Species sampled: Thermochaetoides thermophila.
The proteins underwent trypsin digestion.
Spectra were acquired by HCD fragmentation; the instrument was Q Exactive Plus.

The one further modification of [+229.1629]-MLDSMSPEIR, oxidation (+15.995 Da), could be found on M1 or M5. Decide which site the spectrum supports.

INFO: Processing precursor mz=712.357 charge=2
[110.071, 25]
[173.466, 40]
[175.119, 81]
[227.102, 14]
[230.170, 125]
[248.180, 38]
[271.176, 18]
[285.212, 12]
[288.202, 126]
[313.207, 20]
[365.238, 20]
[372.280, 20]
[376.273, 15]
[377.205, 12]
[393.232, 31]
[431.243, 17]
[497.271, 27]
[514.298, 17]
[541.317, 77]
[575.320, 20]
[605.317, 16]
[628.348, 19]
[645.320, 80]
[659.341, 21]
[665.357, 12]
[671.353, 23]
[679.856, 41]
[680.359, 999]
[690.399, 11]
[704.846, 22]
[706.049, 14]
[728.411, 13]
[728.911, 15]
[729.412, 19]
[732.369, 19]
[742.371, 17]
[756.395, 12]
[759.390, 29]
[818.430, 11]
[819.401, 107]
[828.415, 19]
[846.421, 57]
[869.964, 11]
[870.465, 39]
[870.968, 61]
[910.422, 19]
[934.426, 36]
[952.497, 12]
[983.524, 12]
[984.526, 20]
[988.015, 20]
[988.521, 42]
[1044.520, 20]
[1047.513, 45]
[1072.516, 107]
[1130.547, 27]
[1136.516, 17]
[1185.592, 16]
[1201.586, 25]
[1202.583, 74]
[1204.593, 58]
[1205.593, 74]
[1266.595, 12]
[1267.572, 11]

[+229.1629]-M[+15.9949]LDSMSPEIR, with M1 as the site. On the basis of y7 at 819.401, y8 at 934.426 and y9 at 1047.513, the site that fits is M1, not M5.

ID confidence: 99%
Peak identities: 175.119: y1 | 230.170: cleaved tag | 271.176: y2-NH3 | 288.202: y2 | 377.205: b1 | 497.271: y4-NH3 | 514.298: y4 | 541.317: b3-CH4SO | 605.317: b3 | 628.348: b4-CH4SO | 680.359: precursor-CH4SO^2 | 732.369: y6 | 759.390: b5-CH4SO | 819.401: y7 | 846.421: b6-CH4SO | 910.422: b6 | 934.426: y8 | 1047.513: y9 | 1072.516: b8-CH4SO | 1136.516: b8